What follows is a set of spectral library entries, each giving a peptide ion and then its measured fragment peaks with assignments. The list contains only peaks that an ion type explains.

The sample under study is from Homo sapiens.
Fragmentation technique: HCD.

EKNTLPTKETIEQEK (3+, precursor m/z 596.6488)
101.071 15 imm(Q)
102.055 26 a(1)
129.102 100 y(1)-H2O
130.086 10 y(1)-NH3
147.112 10 y(1)
240.133 28 b(2)-H2O
258.144 7 b(2)
311.169 6 int. NTL-H2O
327.201 7 int. PTK
329.181 6 int. NTL
455.223 7 b(4)-H2O
515.243 4 y(4)-H2O
533.257 10 y(4)
592.812 4 y(10)-H2O++
601.814 39 y(10)++
646.333 7 y(5)
747.385 18 y(6)
765.897 12 y(13)++
876.428 17 y(7)
1004.516 7 y(8)
1202.620 12 y(10)
Certainty: firm

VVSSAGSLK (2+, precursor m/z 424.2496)
129.103 12 y(1)-H2O
130.087 4 y(1)-NH3
147.113 8 y(1)
171.150 64 a(2)
187.108 2 int. VS
199.145 19 b(2)
258.146 1 int. GSL
260.198 5 y(2)
347.230 4 y(3)
404.252 5 y(4)
562.325 9 y(6)
631.345 7 y(7)-H2O
649.354 100 y(7)
730.414 2 y(8)-H2O
748.421 15 y(8)
Certainty: firm